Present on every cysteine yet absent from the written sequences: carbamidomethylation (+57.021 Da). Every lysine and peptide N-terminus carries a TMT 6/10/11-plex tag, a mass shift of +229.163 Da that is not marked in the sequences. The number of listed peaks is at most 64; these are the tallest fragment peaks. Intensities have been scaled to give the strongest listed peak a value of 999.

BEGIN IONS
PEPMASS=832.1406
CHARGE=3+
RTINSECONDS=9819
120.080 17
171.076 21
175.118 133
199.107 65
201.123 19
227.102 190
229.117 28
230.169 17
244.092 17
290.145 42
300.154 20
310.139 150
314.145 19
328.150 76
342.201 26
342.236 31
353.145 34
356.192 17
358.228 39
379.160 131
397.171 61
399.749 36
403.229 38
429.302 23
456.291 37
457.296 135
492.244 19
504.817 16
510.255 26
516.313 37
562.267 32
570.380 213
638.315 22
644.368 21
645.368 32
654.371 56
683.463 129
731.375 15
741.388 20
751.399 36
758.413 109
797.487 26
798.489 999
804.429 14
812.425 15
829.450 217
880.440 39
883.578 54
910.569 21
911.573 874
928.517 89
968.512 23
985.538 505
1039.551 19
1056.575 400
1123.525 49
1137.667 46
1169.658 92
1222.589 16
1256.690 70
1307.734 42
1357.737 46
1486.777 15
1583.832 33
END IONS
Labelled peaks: y1 at 175.118; internal-PE-CO at 199.107; internal-SL at 201.123; internal-PE at 227.102; internal-LD at 229.117; cleaved tag at 230.169; y2 at 290.145; internal-PET-H2O at 310.139; internal-ANQ at 314.145; internal-PET at 328.150; internal-LLD at 342.201; internal-NQL at 356.192; b2 at 358.228; y3 at 403.229; a3 at 429.302; b3 at 457.296; y4 at 516.313; b4 at 570.380; y5 at 644.368; b5 at 683.463; y6-NH3 at 741.388; y6 at 758.413; b6 at 798.489; y7-NH3 at 812.425; y7 at 829.450; a7 at 883.578; b7 at 911.573; y8 at 928.517; y9-NH3 at 968.512; y9 at 985.538; y10-NH3 at 1039.551; y10 at 1056.575; b9 at 1137.667; y11 at 1169.658; y12 at 1256.690; b11-H2O at 1307.734; y13 at 1357.737; y14 at 1486.777; y15 at 1583.832
Possible peptides:
1) GAVLLDLPETSLAGVANQLLDR - 99%
Modifications: only the fixed ones; Calculated monoisotopic mass: 2493.4005 Da; Mass error: -0.2 ppm; Intensity explained: 86%; Observed mass: 2493.400 Da

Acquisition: Source species: Felis catus. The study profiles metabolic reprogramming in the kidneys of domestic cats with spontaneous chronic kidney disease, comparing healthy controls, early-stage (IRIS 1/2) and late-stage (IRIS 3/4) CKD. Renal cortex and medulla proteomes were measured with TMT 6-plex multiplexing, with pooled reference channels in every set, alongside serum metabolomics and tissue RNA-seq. The peptides result from digestion with trypsin. Acquisition was done on Orbitrap Fusion Lumos.